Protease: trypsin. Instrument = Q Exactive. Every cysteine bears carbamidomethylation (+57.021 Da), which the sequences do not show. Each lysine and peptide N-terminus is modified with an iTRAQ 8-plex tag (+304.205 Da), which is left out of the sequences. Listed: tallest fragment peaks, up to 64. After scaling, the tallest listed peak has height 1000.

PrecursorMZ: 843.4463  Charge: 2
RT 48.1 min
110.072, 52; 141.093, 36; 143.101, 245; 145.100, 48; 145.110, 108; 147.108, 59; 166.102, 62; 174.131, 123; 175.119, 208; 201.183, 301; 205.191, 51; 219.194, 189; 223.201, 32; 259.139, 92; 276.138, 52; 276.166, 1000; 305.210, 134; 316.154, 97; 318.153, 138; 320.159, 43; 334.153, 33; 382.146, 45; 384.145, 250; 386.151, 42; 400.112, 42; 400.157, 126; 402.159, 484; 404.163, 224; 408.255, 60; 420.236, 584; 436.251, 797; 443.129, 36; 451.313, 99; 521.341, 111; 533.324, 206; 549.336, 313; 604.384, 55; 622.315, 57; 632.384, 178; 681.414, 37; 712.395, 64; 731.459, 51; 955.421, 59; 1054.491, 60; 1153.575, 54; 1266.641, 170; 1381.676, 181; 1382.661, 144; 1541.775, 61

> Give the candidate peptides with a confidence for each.
DLVVSCLGFDTR (0.99)

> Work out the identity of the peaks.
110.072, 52 unassigned; 141.093, 36 unassigned; 143.101, 245 unassigned; 145.100, 48 unassigned; 145.110, 108 unassigned; 147.108, 59 unassigned; 166.102, 62 unassigned; 174.131, 123 unassigned; 175.119, 208 y1; 201.183, 301 unassigned; 205.191, 51 unassigned; 219.194, 189 unassigned; 223.201, 32 unassigned; 259.139, 92 y2-NH3; 276.138, 52 unassigned; 276.166, 1000 y2; 305.210, 134 cleaved tag; 316.154, 97 unassigned; 318.153, 138 unassigned; 320.159, 43 unassigned; 334.153, 33 unassigned; 382.146, 45 unassigned; 384.145, 250 unassigned; 386.151, 42 unassigned; 400.112, 42 unassigned; 400.157, 126 unassigned; 402.159, 484 unassigned; 404.163, 224 unassigned; 408.255, 60 unassigned; 420.236, 584 b1; 436.251, 797 unassigned; 443.129, 36 unassigned; 451.313, 99 unassigned; 521.341, 111 unassigned; 533.324, 206 b2; 549.336, 313 unassigned; 604.384, 55 unassigned; 622.315, 57 unassigned; 632.384, 178 b3; 681.414, 37 unassigned; 712.395, 64 unassigned; 731.459, 51 b4; 955.421, 59 y8; 1054.491, 60 y9; 1153.575, 54 y10; 1266.641, 170 y11; 1381.676, 181 unassigned; 1382.661, 144 unassigned; 1541.775, 61 unassigned

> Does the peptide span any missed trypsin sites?
No missed sites.

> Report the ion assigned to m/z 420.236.
The ion observed at m/z 420.236 is b1. It represents the first residue (D), charge 1+.

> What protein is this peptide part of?
ATP-dependent 6-phosphofructokinase (pfkpb, A0AA96HD48), residues 281 to 292.

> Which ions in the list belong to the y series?
y1, y2, y8, y9, y10 and y11.